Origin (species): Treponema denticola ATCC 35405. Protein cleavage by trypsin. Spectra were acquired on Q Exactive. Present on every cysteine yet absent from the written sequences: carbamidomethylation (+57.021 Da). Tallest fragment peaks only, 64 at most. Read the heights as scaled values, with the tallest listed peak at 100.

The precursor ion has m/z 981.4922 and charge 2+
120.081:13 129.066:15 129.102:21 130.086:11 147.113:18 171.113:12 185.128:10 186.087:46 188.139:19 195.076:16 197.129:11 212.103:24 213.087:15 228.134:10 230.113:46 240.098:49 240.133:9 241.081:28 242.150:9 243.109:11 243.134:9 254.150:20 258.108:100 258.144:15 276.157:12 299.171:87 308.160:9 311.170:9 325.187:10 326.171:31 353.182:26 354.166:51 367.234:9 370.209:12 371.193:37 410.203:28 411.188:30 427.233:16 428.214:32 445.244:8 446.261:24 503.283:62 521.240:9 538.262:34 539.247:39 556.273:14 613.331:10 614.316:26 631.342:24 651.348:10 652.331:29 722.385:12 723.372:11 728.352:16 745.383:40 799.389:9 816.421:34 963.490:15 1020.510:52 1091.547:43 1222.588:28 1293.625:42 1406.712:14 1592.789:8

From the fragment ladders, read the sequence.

A precursor at m/z 981.4922 with charge 2+ means a neutral mass of 1960.970 Da.

Reading the y ions from the C-terminus, with water plus a proton (19.018) as the start:
y1 147.113: +128.095 = K
y2 276.157: +129.044 = E
y4 446.261: +170.104 = a gap that may be A + V, or G + L/I (this step gives no order)
y5 503.283: +57.022 = G
y6 631.342: +128.059 = Q
y7 745.383: +114.041 = N
y8 816.421: +71.038 = A
y9 963.490: +147.069 = F
y10 1020.510: +57.020 = G
y11 1091.547: +71.037 = A
y12 1222.588: +131.041 = M
y13 1293.625: +71.037 = A
y14 1406.712: +113.087 = L/I
From the last y ion to the whole peptide (MH+): 555.27 = an unresolved gap

For the b series, read from the N-terminus and start from a proton (1.007):
b2 258.108: +257.101 = a gap that may be A + W, or C(+57.02) + P, or E + Q (this step gives no order)
b3 371.193: +113.085 = L/I
b4 428.214: +57.021 = G
b5 556.273: +128.059 = Q

These steps get as far as [gap 257.101]LGQLAMAGFANQG[gap 170.104]EK, leaving the gaps open. L stands for leucine or isoleucine, which have the same mass.

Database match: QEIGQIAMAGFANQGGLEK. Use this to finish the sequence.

257.101 = QE (calculated 257.101)
170.104 = GL (calculated 170.106)
Calculated mass 1960.968 Da; observed 1960.970 Da.

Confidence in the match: 99%
Ion assignments:
- 258.11: b2
- 299.17: int. IGQ
- 503.28: y5
- 1020.51: y10
- 354.17: b3-NH3
- 240.10: b2-H2O
- 186.09: int. GQ
- 230.11: a2
- 1091.55: y11
- 1293.63: y13
- 745.38: y7
- 539.25: b5-NH3
- 371.19: b3
- 816.42: y8
- 538.26: b5-H2O
- 428.21: b4
- 411.19: b4-NH3
- 652.33: b6-NH3
- 1222.59: y12
- 410.20: b4-H2O
- 241.08: b2-NH3
- 614.32: y6-NH3
- 353.18: b3-H2O
- 446.26: y4
- 631.34: y6
- 129.10: y1-H2O
- 147.11: y1
- 728.35: y7-NH3
- 258.14: y2-H2O
- 129.07: int. AG
- 963.49: y9
- 556.27: b5
- 1406.71: y14
- 120.08: imm(F)
- 171.11: int. IG
- 276.16: y2
- 722.39: b7-H2O
- 370.21: int. GQIA
- 243.11: int. NQ
- 723.37: b7-NH3
- 130.09: y1-NH3
- 651.35: b6-H2O
- 613.33: y6-H2O
- 185.13: int. IA
- 228.13: int. GGL
- 242.15: int. QI
- 799.39: y8-NH3
- 243.13: int. EI